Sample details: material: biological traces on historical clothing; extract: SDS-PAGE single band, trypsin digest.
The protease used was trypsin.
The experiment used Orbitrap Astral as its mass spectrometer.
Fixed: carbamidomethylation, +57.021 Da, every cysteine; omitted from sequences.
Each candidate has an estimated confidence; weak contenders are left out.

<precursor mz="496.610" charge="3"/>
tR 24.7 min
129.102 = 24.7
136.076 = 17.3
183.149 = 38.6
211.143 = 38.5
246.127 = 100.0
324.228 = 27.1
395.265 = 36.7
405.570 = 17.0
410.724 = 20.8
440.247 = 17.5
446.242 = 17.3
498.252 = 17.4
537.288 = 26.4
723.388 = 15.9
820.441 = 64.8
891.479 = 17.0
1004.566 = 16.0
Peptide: CLPLLAPSVPHQR
Confidence in the match: 90%
Formula: C66H110N20O17S
Calculated monoisotopic mass: 1486.8079 Da
Bond coverage: 6 of 12
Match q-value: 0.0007
Precursor neutral mass: 1486.808 Da
Assigned peaks: [(246.127, "a2+"), (820.441, "y7+"), (183.149, "internal LP-CO"), (211.143, "internal LP"), (395.265, "internal PLLA"), (324.228, "internal LPL"), (537.288, "y4+"), (410.724, "y7++"), (446.242, "y8++"), (891.479, "y8+"), (405.570, "y11+++"), (1004.566, "y9+"), (723.388, "y6+")]